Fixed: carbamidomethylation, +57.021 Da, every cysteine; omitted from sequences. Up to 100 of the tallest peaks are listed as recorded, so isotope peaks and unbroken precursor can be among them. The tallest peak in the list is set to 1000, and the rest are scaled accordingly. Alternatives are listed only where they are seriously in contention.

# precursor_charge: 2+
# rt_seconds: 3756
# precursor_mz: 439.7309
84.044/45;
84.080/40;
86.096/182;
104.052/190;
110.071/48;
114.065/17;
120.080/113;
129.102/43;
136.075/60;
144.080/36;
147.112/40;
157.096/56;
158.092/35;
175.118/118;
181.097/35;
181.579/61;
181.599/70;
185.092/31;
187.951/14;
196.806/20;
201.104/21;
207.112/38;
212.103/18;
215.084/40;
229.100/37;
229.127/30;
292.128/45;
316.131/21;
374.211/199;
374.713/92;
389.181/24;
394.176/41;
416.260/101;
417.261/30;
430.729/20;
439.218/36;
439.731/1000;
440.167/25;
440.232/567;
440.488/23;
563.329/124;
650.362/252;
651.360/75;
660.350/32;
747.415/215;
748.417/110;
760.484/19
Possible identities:
1. MPSFGLAR, 99%
Chemical formula: C39H63N11O10S; Theoretical neutral mass: 877.4480 Da; Precursor error: -0.9 ppm; Share of listed intensity explained: 82%; Cleavages seen: 5 of 7; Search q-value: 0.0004; Taxon: Homo sapiens; Stretches of unproven order: G5-A7
Peak identities:
175.12	y1
416.26	y4
563.33	y5
650.36	y6
747.42	y7
374.21	y7(2+)
229.10	b2
316.13	b3
158.09	y1-NH3
229.13	y2-NH3
201.10	a2
430.73	prec-H2O(2+)
439.73	prec(2+)
157.10	int(PS-CO)
185.09	int(PS)
292.13	int(SFG)
389.18	int(PSFG)
86.10	L/I immonium
104.05	M immonium
120.08	F immonium
374.71	y7(2+) M+1
417.26	y4 M+1
440.23	prec(2+) M+1
651.36	y6 M+1
748.42	y7 M+1

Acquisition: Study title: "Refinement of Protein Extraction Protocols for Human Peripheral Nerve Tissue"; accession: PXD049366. The sample comes from Homo sapiens. Conditions of this sample: material: sural nerve tissue, fresh frozen; extract: RIPA buffer, Bullet Blender. Protease used: trypsin. Spectra from Orbitrap Eclipse, fragmentation method HCD.